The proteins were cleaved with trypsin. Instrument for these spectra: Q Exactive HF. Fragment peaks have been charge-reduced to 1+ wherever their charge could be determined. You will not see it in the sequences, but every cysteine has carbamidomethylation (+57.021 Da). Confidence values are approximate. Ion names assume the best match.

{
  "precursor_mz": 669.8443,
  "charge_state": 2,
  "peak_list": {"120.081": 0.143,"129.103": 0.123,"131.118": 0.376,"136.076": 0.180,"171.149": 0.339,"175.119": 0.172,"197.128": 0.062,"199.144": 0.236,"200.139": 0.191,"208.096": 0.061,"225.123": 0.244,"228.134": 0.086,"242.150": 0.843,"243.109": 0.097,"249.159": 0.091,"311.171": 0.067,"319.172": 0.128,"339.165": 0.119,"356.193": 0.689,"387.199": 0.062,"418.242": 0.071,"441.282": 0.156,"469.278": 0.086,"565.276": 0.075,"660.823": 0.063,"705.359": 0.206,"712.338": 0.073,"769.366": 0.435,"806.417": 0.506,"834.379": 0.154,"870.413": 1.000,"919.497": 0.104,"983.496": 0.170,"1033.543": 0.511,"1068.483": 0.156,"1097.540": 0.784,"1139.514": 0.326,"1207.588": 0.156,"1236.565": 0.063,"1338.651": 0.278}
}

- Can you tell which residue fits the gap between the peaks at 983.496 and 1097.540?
  Delta = 114.044; match: asparagine (N) (residue mass 114.043).

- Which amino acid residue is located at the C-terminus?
  R, arginine.

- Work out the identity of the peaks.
  y1 +R (175.119); y3 +GS (319.172); y4 +V (418.242); y5 +M[+15.9949] (565.276); y6 +F (712.338); y7 +G (769.366); y8 +T (870.413); y9 +I (983.496); y10 +N (1097.540); b2 +LQ (242.150); b3 +N (356.193); b4 +I (469.278); y8-CH4SO (806.417); y9-CH4SO (919.497); y10-CH4SO (1033.543); y11-H2O (1207.588); b2-NH3 (225.123); b3-NH3 (339.165); a4 (441.282); internal-NI-CO (200.139); internal-NI (228.134); internal-QN (243.109); imm(F) (120.081)

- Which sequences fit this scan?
  LQNITGFM[+15.9949]VGSR, probability 99%

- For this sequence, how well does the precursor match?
  The calculated value is m/z 669.8454, and the resulting error is -1.6 ppm.

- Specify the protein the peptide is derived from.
  Methylcrotonoyl-CoA carboxylase beta chain, mitochondrial (MCCB, Q9LDD8), residues 425 to 436; it is shared, with other genes numbering 1.